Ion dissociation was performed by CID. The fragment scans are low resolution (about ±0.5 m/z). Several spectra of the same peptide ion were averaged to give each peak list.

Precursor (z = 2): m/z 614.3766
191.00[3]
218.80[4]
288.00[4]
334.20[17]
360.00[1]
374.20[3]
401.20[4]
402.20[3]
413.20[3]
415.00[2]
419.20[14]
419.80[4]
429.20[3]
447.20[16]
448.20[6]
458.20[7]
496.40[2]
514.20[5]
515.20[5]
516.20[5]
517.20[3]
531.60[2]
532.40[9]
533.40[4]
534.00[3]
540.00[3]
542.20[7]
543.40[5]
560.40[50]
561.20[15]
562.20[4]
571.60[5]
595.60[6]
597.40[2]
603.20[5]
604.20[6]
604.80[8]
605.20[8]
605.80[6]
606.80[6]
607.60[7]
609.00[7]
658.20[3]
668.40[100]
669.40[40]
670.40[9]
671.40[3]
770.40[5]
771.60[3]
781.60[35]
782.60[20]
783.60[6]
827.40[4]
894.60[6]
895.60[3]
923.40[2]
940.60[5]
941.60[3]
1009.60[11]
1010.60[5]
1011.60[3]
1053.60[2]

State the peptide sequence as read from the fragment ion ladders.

The neutral mass calculated from the precursor m/z 614.3766 and charge 2+ is 1226.739 Da.

y ions in order from the C-terminus, measured from water plus a proton (19.018):
y(n) 401.20: +382.18 = unidentified residues
y(n) 458.20: +57.00 = G
y(n) 668.40: +210.20 = a gap, perhaps L/I + P
y(n) 781.60: +113.20 = L/I
y(n) 894.60: +113.00 = L/I
y(n) 1009.60: +115.00 = D
What is left from the last y ion to MH+: 218.15 = a gap, perhaps A + F, or A + M(+15.99), or C + D, or M + S

b series from the N-terminal end, starting value H+ (1.007):
b(n) 334.20: +333.19 = a gap, perhaps F + W, or M(+15.99) + W
b(n) 447.20: +113.00 = L/I
b(n) 560.40: +113.20 = L/I
b(n) 770.40: +210.00 = a gap, perhaps L/I + P
b(n) 827.40: +57.00 = G
b(n) 940.60: +113.20 = L/I
b(n) 1053.60: +113.00 = L/I
From the end of the b ladder to the whole peptide (MH+, less water): 156.14 = R

Combined: <gap 218.15>DLL<gap 210.00>GLLR. These steps give only the mass of each gap. L = Leu or Ile.

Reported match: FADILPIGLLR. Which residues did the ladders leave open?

- FA: calculated 218.106, observed 218.15
- PI: calculated 210.137, observed 210.00
Calculated mass 1226.739 Da; observed 1226.739 Da.

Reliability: 0.99
Peak labels: {"y6": 668.40, "b5": 560.40, "y6 13C": 669.40, "y7": 781.60, "y7 13C": 782.60, "b3": 334.20, "b4": 447.20, "a4": 419.20, "y9": 1009.60, "prec-18^2+": 605.20, "b5-18": 542.20, "y4": 458.20, "y8": 894.60, "b4 13C": 448.20, "y9 13C": 1010.60, "b7": 770.40, "b9": 940.60, "y3": 401.20, "b8": 827.40, "y8 13C": 895.60, "a2": 191.00, "b7 13C": 771.60, "b4-18": 429.20, "b9 13C": 941.60, "b10": 1053.60}